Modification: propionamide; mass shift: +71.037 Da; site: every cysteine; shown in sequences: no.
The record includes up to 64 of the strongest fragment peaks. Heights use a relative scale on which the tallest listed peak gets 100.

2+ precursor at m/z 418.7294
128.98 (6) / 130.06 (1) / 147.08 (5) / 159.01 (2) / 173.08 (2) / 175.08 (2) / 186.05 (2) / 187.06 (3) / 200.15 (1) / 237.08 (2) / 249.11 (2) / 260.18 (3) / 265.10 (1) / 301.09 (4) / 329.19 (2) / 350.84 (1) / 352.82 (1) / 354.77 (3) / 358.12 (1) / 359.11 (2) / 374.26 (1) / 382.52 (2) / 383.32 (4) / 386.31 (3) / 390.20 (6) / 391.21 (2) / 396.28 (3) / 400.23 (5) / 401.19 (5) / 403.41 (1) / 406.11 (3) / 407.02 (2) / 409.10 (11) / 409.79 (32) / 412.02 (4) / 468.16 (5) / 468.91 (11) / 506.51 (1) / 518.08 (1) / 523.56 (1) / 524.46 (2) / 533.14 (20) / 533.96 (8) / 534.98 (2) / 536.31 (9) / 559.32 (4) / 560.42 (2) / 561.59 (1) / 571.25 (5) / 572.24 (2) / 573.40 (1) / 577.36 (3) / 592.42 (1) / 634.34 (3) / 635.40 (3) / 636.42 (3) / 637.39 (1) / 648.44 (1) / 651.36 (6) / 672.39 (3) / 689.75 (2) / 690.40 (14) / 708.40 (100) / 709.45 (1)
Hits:
#1 KGDEFLK - 0.75
#2 GAGDIYIK - 0.25
More than one sequence is compatible with the scan.
Precursor neutral mass: 835.444 Da
Labelled peaks (top candidate): 147.08 -> y1 | 260.18 -> y2 | 301.09 -> b3 | 354.77 -> y6²⁺ | 390.20 -> y3-NH3 | 391.21 -> y3-NH3+i | 409.79 -> p-H2O²⁺ | 536.31 -> y4 | 559.32 -> b5-H2O | 560.42 -> b5-H2O+i | 577.36 -> b5 | 634.34 -> y5-NH3 | 651.36 -> y5 | 672.39 -> b6-H2O | 690.40 -> b6 | 708.40 -> y6 | 709.45 -> y6+i

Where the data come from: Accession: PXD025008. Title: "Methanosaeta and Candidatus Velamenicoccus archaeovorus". Metaproteomics of a methanogenic limonene-degrading enrichment culture containing Methanosaeta and the Omnitrophica (OP3) epibiont Candidatus Velamenicoccus archaeovorus, to study its predatory metabolism. Two replicate cultures were split by differential centrifugation into three cell fractions (10kS cells, 100S aggregates, 100S cells), each separated by SDS-PAGE into 10 gel slices. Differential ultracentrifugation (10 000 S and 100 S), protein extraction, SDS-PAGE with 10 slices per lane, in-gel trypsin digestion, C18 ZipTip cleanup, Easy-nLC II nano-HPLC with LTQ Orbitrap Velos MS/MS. Experimental condition: run type: fraction series; organism: Methanosaeta and Candidatus Velamenicoccus archaeovorus (enrichment culture); material: cells; medium: methanogenic medium with limonene as carbon source; extract: 10 000 S pellet (10kS cells); fraction: gel slice 02. For digestion, trypsin was used. The fragmentation method was CID, and the measurements were made on LTQ Orbitrap Velos. MS2 resolution: low (0.5 m/z tolerance).